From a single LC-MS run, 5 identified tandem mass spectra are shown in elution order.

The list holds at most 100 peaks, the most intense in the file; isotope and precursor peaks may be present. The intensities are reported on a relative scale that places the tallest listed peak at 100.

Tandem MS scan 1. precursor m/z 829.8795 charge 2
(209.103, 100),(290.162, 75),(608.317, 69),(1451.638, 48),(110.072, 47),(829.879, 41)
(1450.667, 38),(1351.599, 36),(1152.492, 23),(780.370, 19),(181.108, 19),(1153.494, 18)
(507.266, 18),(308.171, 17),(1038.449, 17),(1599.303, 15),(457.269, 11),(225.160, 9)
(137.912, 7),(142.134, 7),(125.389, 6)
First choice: HAVAQNEEGDAAYQR (probable)
Labelled peaks: imm. H 110.072, a(2) 181.108, b(2) 209.103, b(3)-H2O 290.162, b(3) 308.171, b(5) 507.266, y(5) 608.317, y(7) 780.370, parent++ 829.879, y(9) 1038.449, y(10) 1152.492, y(10) M+1 1153.494, y(12) 1351.599, y(13) 1450.667

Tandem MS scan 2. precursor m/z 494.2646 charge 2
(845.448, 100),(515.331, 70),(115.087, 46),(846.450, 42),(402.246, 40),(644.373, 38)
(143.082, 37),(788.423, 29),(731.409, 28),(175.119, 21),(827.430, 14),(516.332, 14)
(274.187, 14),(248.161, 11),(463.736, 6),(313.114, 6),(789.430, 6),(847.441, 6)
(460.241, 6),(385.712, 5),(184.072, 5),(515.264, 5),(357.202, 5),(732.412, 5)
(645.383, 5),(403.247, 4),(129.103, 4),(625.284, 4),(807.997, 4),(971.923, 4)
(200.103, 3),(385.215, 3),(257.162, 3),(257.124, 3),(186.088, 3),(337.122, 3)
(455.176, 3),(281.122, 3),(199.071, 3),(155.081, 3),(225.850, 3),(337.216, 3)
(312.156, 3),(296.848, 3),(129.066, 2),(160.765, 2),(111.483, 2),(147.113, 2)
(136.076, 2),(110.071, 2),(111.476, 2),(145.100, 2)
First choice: AAGGSEIQVR (secure)
Labelled peaks: a(2) 115.087, int. AG 129.066, b(2) 143.082, y(1) 175.119, int. AGG 186.088, b(3) 200.103, b(4) 257.124, y(2)-NH3 257.162, y(2) 274.187, y(6)-H2O++ 357.202, y(3)-NH3 385.215, y(7)-H2O++ 385.712, y(3) 402.246, y(3) M+1 403.247, y(4) 515.331, y(4) M+1 516.332, y(5) 644.373, y(5) M+1 645.383, y(6) 731.409, y(6) M+1 732.412, y(7) 788.423, y(7) M+1 789.430, y(8)-H2O 827.430, y(8) 845.448, y(8) M+1 846.450

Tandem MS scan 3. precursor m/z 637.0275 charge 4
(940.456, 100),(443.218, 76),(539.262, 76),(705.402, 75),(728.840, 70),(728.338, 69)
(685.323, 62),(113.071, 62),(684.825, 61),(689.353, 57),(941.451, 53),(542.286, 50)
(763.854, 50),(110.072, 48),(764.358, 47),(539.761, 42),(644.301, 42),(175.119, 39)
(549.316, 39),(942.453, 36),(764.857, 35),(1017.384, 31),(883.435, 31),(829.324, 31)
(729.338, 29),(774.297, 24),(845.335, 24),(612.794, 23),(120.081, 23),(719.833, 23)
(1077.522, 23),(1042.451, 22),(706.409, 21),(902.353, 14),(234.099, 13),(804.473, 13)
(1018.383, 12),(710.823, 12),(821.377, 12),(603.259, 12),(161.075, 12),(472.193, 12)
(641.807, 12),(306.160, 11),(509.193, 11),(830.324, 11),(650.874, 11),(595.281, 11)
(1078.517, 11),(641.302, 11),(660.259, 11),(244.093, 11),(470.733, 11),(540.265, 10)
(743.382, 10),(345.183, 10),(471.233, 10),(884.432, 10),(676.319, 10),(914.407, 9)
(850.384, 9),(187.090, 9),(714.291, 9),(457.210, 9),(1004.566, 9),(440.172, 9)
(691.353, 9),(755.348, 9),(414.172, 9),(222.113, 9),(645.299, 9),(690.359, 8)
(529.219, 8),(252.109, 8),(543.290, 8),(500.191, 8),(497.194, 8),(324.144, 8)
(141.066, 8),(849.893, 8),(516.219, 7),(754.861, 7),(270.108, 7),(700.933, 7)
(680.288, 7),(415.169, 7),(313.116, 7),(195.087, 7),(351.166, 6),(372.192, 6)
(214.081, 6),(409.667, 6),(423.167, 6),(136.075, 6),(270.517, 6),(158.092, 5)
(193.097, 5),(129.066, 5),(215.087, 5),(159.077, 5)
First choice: (carb)-M(ox)GGHGYGGAGDASSGFHGGHFVHMR (probable)
Labelled peaks: imm. H 110.072, imm. F 120.081, int. GA 129.066, imm. Y 136.075, int. AS-H2O 141.066, y(1)-NH3 158.092, int. AS 159.077, y(1) 175.119, int. GH 195.087, y(3)++ 222.113, int. AGD 244.093, int. GGH 252.109, y(2) 306.160, y(5)++ 345.183, int. GHGY 415.169, y(3) 443.218, y(8)++ 470.733, y(8)++ M+1 471.233, y(9)++ 539.262, y(9)++ M+1 539.761, y(9)++ M+2 540.265, y(4) 542.286, y(4) M+1 543.290, y(10)++ 612.794, y(11)++ 641.302, y(11)++ M+1 641.807, y(12)-NH3++ 676.319, y(12)++ 684.825, y(12)++ M+1 685.323, y(5) 689.353, y(5) M+1 690.359, y(13)-NH3++ 719.833, y(13)++ 728.338, y(13)++ M+1 728.840, y(13)++ M+2 729.338, y(14)-H2O++ 754.861, y(14)-NH3++ 755.348, y(14)++ 763.854, y(14)++ M+1 764.358, y(14)++ M+2 764.857, y(15)++ 821.377, y(16)++ 849.893, y(7) 883.435, y(7) M+1 884.432, y(8) 940.456, y(8) M+1 941.451, y(8) M+2 942.453, y(9) 1077.522, y(9) M+1 1078.517

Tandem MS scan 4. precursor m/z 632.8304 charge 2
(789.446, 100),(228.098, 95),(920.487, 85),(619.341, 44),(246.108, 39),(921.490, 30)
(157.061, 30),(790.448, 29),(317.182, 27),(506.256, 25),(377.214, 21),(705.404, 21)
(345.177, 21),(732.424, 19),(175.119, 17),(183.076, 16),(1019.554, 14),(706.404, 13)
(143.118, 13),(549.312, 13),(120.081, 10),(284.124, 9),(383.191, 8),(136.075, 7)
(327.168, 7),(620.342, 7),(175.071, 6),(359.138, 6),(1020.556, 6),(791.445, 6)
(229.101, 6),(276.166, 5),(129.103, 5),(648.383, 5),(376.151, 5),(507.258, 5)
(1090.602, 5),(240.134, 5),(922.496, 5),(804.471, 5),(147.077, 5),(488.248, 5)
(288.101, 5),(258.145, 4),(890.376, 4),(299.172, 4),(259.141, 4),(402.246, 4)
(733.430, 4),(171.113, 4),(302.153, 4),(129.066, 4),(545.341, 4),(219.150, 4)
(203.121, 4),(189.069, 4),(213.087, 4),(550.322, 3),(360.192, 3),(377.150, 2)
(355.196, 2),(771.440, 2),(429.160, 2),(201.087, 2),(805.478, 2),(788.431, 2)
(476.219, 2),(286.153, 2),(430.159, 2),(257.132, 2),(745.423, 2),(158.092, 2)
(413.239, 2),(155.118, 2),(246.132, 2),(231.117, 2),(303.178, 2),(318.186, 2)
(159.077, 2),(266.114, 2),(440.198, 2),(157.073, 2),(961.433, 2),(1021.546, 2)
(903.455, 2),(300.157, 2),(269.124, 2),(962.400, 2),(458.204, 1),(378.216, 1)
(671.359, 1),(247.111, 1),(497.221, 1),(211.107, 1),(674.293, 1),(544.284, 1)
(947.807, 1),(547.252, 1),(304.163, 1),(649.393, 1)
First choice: SSAVMGLIETTR (secure)
Labelled peaks: int. AV-CO 143.118, a(2) 147.077, b(2)-H2O 157.061, y(1)-NH3 158.092, int. SA 159.077, int. AV 171.113, b(2) 175.071, y(1) 175.119, int. MG 189.069, int. VM-CO 203.121, b(3)-H2O 228.098, b(3)-H2O M+1 229.101, int. VM 231.117, int. SAV-H2O 240.134, b(3) 246.108, b(3) M+1 247.111, int. SAV 258.145, y(2)-NH3 259.141, y(2) 276.166, int. AVM 302.153, a(4) 317.182, a(4) M+1 318.186, b(4)-H2O 327.168, b(4) 345.177, y(3) 377.214, y(3) M+1 378.216, int. GLIE 413.239, b(5)-H2O 458.204, b(5) 476.219, y(4)-H2O 488.248, y(4) 506.256, y(4) M+1 507.258, y(5) 619.341, y(5) M+1 620.342, y(6) 732.424, y(6) M+1 733.430, y(7)-H2O 771.440, y(7) 789.446, y(7) M+1 790.448, y(7) M+2 791.445, y(8)-NH3 903.455, y(8) 920.487, y(8) M+1 921.490, y(8) M+2 922.496, y(9) 1019.554, y(9) M+1 1020.556

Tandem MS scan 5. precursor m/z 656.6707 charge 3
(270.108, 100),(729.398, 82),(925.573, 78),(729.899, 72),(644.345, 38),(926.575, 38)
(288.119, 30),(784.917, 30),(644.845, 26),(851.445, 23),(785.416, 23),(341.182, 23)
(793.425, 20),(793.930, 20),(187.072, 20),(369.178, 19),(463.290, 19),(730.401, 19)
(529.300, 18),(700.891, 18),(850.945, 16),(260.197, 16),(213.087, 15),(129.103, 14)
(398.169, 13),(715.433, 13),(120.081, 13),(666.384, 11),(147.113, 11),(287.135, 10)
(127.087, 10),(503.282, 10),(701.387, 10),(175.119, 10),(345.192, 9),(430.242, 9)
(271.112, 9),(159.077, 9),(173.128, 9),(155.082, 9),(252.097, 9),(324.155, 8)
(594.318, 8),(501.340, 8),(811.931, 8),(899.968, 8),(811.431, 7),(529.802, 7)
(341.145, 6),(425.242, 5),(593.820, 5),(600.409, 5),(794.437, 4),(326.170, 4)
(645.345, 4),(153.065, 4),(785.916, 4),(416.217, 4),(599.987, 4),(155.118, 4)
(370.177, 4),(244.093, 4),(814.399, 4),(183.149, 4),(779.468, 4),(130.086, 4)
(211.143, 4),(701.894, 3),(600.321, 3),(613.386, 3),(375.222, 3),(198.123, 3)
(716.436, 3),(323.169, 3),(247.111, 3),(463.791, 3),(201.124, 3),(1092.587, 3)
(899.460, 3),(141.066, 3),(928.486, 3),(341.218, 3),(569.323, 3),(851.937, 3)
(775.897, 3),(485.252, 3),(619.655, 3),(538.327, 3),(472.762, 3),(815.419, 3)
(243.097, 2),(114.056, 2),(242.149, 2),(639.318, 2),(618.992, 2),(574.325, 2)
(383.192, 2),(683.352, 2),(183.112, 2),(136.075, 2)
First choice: (ac)-AGPDQGITEILMNRPSAR (secure)
Labelled peaks: b(1) 114.056, b(2)-H2O 153.065, y(1) 175.119, int. GPD 270.108, int. GPD M+1 271.112, int. PDQ 341.145, int. GPDQ 398.169, y(7)++ 416.217, y(4) 430.242, y(8)++ 472.762, y(9)++ 529.300, y(9)++ M+1 529.802, y(5)-NH3 569.323, y(10)++ 593.820, y(17)+++ 618.992, y(11)++ 644.345, y(11)++ M+1 644.845, y(11)++ M+2 645.345, y(6)-NH3 683.352, y(12)++ 700.891, y(12)++ M+1 701.387, y(12)++ M+2 701.894, y(13)++ 729.398, y(13)++ M+1 729.899, y(13)++ M+2 730.401, y(14)-NH3++ 784.917, y(14)-NH3++ M+1 785.416, y(14)-NH3++ M+2 785.916, y(14)++ 793.425, y(14)++ M+1 793.930, y(14)++ M+2 794.437, y(7)-NH3 814.399, y(15)++ 850.945, y(15)++ M+1 851.445, y(16)++ 899.460

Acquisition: The sample was prepared from Homo sapiens. Peptides were fragmented with HCD.